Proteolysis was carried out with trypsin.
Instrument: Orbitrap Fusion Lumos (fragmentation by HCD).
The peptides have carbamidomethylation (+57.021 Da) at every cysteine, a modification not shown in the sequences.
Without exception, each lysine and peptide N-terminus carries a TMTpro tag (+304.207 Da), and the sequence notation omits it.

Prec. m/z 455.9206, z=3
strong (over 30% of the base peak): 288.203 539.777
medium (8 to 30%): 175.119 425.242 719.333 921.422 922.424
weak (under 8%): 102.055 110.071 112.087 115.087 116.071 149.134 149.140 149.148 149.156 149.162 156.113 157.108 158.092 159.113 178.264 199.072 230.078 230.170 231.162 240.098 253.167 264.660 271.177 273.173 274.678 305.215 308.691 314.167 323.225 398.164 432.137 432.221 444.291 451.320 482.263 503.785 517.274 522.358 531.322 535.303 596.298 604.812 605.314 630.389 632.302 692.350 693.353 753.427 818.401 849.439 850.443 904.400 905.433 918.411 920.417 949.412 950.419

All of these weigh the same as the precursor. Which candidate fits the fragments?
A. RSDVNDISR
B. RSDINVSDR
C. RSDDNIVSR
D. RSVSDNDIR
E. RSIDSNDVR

It's D: RSVSDNDIR. Counting the matched b and y ions gives 5 for A, 5 for B, 5 for C, 12 for D and 5 for E.

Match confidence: very strong, 99%
Fragment matches: immonium R-NH3 = 112.087, y1-H2O = 157.108, y1-NH3 = 158.092, y1 = 175.119, DN internal = 230.078, b1++ = 231.162, y2-NH3 = 271.177, b2++ = 274.678, y2 = 288.203, cleaved tag = 305.215, b5++ = 425.242, SDND internal = 432.137, b6++ = 482.263, y4 = 517.274, b2-NH3 = 531.322, b7++ = 539.777, b3-NH3 = 630.389, y5 = 632.302, y6 = 719.333, y7 = 818.401, y8 = 905.433